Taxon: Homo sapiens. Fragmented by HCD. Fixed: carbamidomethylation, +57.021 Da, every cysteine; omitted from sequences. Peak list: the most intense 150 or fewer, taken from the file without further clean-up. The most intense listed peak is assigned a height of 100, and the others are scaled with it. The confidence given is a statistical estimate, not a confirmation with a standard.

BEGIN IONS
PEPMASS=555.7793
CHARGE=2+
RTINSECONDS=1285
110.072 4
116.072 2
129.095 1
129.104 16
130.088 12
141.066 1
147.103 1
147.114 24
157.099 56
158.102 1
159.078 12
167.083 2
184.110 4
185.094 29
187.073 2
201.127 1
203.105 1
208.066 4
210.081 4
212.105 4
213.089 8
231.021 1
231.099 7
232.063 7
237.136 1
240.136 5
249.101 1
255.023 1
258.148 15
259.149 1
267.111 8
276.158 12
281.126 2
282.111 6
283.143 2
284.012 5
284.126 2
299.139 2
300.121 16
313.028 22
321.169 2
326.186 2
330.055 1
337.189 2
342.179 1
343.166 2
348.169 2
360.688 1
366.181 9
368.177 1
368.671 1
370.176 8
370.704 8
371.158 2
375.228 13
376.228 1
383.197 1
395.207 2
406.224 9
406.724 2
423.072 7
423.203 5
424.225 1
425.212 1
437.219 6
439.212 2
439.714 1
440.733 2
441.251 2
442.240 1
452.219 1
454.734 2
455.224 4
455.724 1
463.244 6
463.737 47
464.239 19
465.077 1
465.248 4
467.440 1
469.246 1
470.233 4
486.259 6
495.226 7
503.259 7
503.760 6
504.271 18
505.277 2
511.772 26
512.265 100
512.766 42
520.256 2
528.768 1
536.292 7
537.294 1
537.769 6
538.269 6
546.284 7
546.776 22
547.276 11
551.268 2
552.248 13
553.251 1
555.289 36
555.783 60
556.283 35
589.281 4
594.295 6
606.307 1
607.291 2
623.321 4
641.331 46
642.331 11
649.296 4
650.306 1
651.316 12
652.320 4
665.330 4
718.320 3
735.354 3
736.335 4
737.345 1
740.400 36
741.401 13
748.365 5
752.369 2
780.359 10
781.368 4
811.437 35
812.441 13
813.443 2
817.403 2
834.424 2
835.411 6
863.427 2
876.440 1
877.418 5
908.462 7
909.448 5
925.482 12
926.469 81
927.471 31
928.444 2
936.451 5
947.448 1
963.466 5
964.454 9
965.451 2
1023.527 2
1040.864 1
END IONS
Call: SPN[Deamidated]AVHEVEK
ID confidence: 99%
Calculated mass: 1109.5353 Da | Matched intensity: 76% | Cleavages seen: 9 of 9 | Source protein: ATP-dependent (S)-NAD(P)H-hydrate dehydratase (NAXD, Q8IW45) | Species: Homo sapiens | Residues whose order the peaks leave open: none
Labelled peaks: 512.27 y9++, 926.47 y8, 555.78 p++, 157.10 a2, 463.74 y8++, 641.33 y5, 512.77 y9++ isotope, 740.40 y6, 556.28 p++ isotope, 811.44 y7, 927.47 y8 isotope, 185.09 b2, 147.11 y1, 546.78 p-H2O++, 464.24 y8++ isotope, 504.27 y4, 129.10 y1-H2O, 300.12 b3, 258.15 y2-H2O, 812.44 y7 isotope, 741.40 y6 isotope, 375.23 y3, 130.09 y1-NH3, 159.08 int. N[Deamidated]A-CO, 276.16 y2, 642.33 y5 isotope, 547.28 p-H2O++ isotope, 964.45 b9, 406.22 y7++, 366.18 int. VHE, 213.09 int. PN[Deamidated], 370.70 y6++, 267.11 int. HE, 503.26 y9-H2O++, 908.46 y8-H2O, 495.23 int. HEVE, 835.41 b8, 282.11 b3-H2O, 503.76 y9-H2O++ isotope, 437.22 int. AVHE, 486.26 y4-H2O, 909.45 y8-NH3, 423.20 int. N[Deamidated]AVH, 936.45 a9, 110.07 imm(H), 589.28 b6-H2O, 623.32 y5-H2O, 736.34 b7, 455.22 y8-NH3++, 465.25 int. VHEV, 470.23 b5, 649.30 int. PN[Deamidated]AVHE, 718.32 b7-H2O, 813.44 y7 2nd isotope, 187.07 int. N[Deamidated]A, 321.17 y5++, 505.28 y4 isotope, 284.13 int. PN[Deamidated]A, 965.45 b9 isotope, 406.72 y7++ isotope, 817.40 b8-H2O, 520.26 int. PN[Deamidated]AVH, 1023.53 y9, 454.73 y8-H2O++, 348.17 int. VHE-H2O, 371.16 b4, 607.29 b6, 167.08 b2-H2O, 343.17 a4, 737.35 b7 isotope, 158.10 a2 isotope, 237.14 int. VH, 383.20 int. PN[Deamidated]AV, 376.23 y3 isotope, 455.72 y8-NH3++ isotope, 259.15 y2-H2O isotope, 650.31 int. PN[Deamidated]AVHE isotope, 368.67 b7++, 249.10 int. HE-H2O, 452.22 b5-H2O